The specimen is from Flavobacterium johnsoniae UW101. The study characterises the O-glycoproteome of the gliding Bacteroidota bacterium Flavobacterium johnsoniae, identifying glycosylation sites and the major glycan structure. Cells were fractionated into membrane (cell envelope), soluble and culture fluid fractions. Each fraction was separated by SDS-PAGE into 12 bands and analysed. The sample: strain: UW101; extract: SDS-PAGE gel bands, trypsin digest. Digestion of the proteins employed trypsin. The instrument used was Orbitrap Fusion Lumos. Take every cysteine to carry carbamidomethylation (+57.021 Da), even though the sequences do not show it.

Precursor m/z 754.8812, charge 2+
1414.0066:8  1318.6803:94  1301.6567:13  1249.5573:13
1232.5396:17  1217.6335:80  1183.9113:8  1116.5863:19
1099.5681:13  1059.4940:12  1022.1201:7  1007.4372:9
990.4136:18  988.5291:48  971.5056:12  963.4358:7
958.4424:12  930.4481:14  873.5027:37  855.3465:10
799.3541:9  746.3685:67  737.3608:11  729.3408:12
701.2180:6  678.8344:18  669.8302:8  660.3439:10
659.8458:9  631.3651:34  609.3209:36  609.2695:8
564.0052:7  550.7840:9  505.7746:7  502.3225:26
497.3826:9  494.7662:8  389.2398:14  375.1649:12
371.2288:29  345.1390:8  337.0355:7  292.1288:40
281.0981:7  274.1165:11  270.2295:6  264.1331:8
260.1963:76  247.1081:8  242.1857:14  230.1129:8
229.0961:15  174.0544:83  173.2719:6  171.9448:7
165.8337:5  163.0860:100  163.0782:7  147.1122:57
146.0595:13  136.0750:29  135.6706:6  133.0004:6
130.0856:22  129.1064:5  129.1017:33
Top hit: W[+3.9949]TTQDNKEIELK [probable]
Elemental formula: C65H105N17O24; Calculated monoisotopic mass: 1507.7518 Da; Bonds covered: 10 of 11; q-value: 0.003; Protein: Electron transport protein SCO1/SenC (Fjoh_2416, A5FH72); Location: 46-57; Taxon: Flavobacterium johnsoniae; Measured neutral mass: 1507.748 Da; Residues the ladder does not order: N6-K7
Fragment matches: {"y1-H2O": 129.1017, "y1-NH3": 130.0856, "y1": 147.1122, "a1": 163.0860, "TQ internal": 230.1129, "y2-H2O": 242.1857, "y2": 260.1963, "a2": 264.1331, "b2-H2O": 274.1165, "b2": 292.1288, "TQD internal": 345.1390, "y3-H2O": 371.2288, "b3-H2O": 375.1649, "y3": 389.2398, "y8++": 494.7662, "y4": 502.3225, "y10++": 609.3209, "y5": 631.3651, "y11++": 659.8458, "y11++ isotope": 660.3439, "parent-NH3++": 746.3685, "y7": 873.5027, "y8-NH3": 971.5056, "y8": 988.5291, "b8-NH3": 990.4136, "b8": 1007.4372, "y9-NH3": 1099.5681, "y9": 1116.5863, "y10": 1217.6335, "b10-NH3": 1232.5396, "b10": 1249.5573, "y11-NH3": 1301.6567, "y11": 1318.6803}